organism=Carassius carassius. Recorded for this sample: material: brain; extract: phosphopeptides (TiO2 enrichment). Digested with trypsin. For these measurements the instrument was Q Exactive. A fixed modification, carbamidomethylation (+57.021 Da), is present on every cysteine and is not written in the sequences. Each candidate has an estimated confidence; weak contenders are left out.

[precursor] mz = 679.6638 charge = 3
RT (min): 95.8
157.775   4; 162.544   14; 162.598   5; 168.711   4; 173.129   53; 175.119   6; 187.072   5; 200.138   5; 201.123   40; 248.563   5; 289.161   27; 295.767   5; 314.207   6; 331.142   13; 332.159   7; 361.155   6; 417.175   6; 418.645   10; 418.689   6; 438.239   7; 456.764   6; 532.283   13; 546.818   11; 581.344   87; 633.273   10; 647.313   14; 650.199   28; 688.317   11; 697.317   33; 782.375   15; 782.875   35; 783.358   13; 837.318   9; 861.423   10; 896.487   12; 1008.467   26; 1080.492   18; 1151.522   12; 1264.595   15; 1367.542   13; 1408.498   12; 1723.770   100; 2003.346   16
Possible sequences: {"SLICGIENAAFVDDKDNR": "near certain, 99%"}
Share of listed intensity explained: 49%
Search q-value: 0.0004
Fragment matches: {"y1": 175.119, "y2": 289.161, "y4": 532.283, "y5": 647.313, "y8": 1008.467, "y11": 1264.595, "y12^2": 697.317, "y14^2": 782.375, "y15": 1723.770, "b2": 201.123, "b3": 314.207, "y12-H2O^2": 688.317, "a2": 173.129, "internal ICG": 331.142}